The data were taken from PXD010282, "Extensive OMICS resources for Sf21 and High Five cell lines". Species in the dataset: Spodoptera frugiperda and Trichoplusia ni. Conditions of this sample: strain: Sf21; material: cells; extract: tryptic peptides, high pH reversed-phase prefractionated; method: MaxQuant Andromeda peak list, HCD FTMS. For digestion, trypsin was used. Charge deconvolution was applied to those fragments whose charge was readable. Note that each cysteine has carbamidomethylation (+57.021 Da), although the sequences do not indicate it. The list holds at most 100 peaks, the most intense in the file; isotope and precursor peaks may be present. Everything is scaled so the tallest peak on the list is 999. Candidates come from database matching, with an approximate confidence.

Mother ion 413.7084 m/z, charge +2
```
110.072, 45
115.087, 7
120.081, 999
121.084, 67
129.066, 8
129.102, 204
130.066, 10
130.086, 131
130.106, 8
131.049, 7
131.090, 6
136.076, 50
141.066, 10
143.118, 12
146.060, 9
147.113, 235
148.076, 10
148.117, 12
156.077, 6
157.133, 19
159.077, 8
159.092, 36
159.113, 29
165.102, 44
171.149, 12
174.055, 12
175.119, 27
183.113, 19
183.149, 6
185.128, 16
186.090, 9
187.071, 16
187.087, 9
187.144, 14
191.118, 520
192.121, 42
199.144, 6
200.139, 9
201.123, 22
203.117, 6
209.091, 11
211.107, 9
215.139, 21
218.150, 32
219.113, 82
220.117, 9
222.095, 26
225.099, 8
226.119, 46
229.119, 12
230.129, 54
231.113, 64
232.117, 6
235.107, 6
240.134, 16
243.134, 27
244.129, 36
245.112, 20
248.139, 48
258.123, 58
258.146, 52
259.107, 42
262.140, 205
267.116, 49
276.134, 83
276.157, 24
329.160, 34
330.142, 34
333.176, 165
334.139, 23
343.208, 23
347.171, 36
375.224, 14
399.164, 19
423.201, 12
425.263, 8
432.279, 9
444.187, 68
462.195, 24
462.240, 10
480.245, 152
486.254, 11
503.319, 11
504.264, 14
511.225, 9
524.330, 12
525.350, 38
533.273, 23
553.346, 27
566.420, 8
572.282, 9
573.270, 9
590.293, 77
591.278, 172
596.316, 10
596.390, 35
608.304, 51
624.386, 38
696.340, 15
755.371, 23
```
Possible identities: {"AFQFADK": "98%"}
Matched intensity: 71%
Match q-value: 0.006
Measured neutral mass: 825.402 Da
Stretches of unproven order: none
Annotated peaks: 147.113 y(1), 262.140 y(2), 333.176 y(3), 480.245 y(4), 608.304 y(5), 755.371 y(6), 219.113 b(2), 347.171 b(3), 129.102 y(1)-H2O, 130.086 y(1)-NH3, 244.129 y(2)-H2O, 245.112 y(2)-NH3, 590.293 y(5)-H2O, 591.278 y(5)-NH3, 329.160 b(3)-H2O, 330.142 b(3)-NH3, 191.118 a(2), 159.077 AD-CO internal, 187.071 AD internal, 248.139 FQ-CO internal, 276.134 FQ internal, 334.139 FAD internal, 423.201 FQF internal, 462.195 QFAD internal, 120.081 immonium F, 121.084 immonium F isotope, 130.106 y(1)-H2O isotope, 131.090 y(1)-NH3 isotope, 148.117 y(1) isotope, 192.121 a(2) isotope, 220.117 b(2) isotope